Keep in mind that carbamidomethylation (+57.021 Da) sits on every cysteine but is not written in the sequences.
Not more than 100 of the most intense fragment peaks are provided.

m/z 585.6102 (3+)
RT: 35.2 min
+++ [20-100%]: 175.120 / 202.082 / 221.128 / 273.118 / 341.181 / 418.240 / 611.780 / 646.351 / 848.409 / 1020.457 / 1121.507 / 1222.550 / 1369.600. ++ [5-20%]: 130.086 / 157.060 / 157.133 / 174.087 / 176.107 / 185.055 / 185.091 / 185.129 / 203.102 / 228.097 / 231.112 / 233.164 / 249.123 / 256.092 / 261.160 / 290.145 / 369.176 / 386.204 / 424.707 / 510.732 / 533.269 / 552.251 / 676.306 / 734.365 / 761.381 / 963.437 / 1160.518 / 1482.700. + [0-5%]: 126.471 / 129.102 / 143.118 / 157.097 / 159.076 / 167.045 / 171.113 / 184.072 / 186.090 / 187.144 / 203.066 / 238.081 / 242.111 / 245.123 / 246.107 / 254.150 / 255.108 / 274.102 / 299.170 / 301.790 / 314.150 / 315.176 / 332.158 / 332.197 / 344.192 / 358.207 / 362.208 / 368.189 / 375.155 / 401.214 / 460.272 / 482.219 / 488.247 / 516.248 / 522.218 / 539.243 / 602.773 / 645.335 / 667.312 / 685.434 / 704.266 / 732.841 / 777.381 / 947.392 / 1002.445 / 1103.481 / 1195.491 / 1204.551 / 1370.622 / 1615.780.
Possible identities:
1) SNALFTTGDSDLDKDR - 0.99
Theoretical neutral mass: 1753.8119 Da; Explained intensity: 84%; Bond coverage: 14 of 15; Protein's organism: Sordaria macrospora; Observed mass: 1753.809 Da
Marked peaks: 157.133: int(AL-CO); 159.076: int(TG); 174.087: a2; 175.120: y1; 184.072: b2-H2O; 185.055: b2-NH3; 185.091: int(TT-H2O); 185.129: int(AL); 202.082: b2; 203.066: int(DS); 203.102: int(TT); 221.128: int(FT-CO); 231.112: int(FT-H2O); 233.164: int(LF-CO); 245.123: a3; 249.123: int(FT); 255.108: b3-H2O; 256.092: b3-NH3; 261.160: int(LF); 273.118: b3; 274.102: int(TGD); 290.145: y2; 299.170: int(NAL); 332.197: int(ALF); 358.207: a4; 362.208: int(LFT); 368.189: b4-H2O; 369.176: b4-NH3; 386.204: b4; 401.214: y3-NH3; 418.240: y3; 424.707: y7²⁺; 482.219: y8²⁺; 510.732: y9²⁺; 516.248: b5-NH3; 533.269: b5; 552.251: y10-H2O²⁺; 602.773: y11-H2O²⁺; 611.780: y11²⁺; 646.351: y5; 676.306: y12-H2O²⁺; 732.841: y13-H2O²⁺; 761.381: y6; 777.381: y14²⁺; 848.409: y7; 963.437: y8; 1002.445: y9-H2O; 1020.457: y9; 1103.481: y10-H2O; 1121.507: y10; 1204.551: b12-H2O; 1222.550: b12; 1369.600: y12; 1482.700: y13

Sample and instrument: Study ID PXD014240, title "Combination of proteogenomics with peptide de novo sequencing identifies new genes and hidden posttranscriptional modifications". Origin (species): Sordaria macrospora. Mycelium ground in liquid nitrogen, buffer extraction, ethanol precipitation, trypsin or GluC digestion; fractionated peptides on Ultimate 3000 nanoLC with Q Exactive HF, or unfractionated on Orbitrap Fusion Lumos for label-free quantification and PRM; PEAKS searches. The sample: strain: R19027 (wild type); genotype: wild type; genome: PRJNA391581; material: mycelium; time: 7 days; medium: BMM liquid medium; method: trypsin digestion, pH 8. Protease used: trypsin.